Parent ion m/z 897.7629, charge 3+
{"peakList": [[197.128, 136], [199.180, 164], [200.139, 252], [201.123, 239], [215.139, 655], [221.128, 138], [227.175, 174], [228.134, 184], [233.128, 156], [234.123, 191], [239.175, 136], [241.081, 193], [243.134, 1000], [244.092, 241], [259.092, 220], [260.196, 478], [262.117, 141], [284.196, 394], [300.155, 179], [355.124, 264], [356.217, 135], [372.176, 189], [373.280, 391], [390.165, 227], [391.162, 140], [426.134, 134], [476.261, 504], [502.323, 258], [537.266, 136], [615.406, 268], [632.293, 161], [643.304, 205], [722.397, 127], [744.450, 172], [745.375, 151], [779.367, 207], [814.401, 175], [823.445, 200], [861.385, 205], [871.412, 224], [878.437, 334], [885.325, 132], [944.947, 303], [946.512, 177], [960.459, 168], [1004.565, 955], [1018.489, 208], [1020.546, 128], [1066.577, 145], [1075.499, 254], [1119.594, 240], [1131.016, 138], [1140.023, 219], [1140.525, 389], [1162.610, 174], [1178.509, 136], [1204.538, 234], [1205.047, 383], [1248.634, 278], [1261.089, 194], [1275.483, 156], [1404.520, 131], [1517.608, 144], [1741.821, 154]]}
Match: GILEENFFDM(+31.99)SKEDPYELELLK [very likely]
Chemical formula: C121H183N25O42S
Theoretical neutral mass: 2690.2673 Da
Intensity explained: 47%
Backbone bonds with an ion: 15 of 21
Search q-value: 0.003
From protein: Pyrophosphate--fructose 6-phosphate 1-phosphotransferase (pfp, A3DCA6)
Residues: 49-70
Precursor neutral mass: 2690.267 Da
Residues whose order the peaks leave open: G1-I2, D9-K12, P15-Y16, L21-K22
Matched peaks: 260.196 (y2) | 284.196 (b3) | 356.217 (int(ILE)) | 372.176 (int(LEE)) | 373.280 (y3) | 390.165 (int(PYE)) | 391.162 (int(ENF)) | 426.134 (int(FDM(+31.99))) | 502.323 (y4) | 615.406 (y5) | 632.293 (int(PYELE)) | 744.450 (y6) | 745.375 (int(PYELEL)) | 871.412 (y14++) | 944.947 (y15++) | 1004.565 (y8) | 1018.489 (y16++) | 1075.499 (y17++) | 1119.594 (y9) | 1131.016 (y18-H2O++) | 1140.023 (y18++) | 1140.525 (y18++ iso1) | 1204.538 (y19++) | 1205.047 (y19++ iso1) | 1248.634 (y10) | 1261.089 (y20++) | 1741.821 (y14)

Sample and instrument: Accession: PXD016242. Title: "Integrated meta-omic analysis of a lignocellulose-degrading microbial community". Conditions of this sample: organism: SEM1b microbial consortium (Ruminiclostridium thermocellum, Coprothermobacter proteolyticus, Methanothermobacter thermautotrophicus and others); material: cells from culture; medium: spruce cellulose medium; time: 18 h. Proteins were proteolysed with trypsin. For these measurements the instrument was Q Exactive and fragmentation was done by HCD.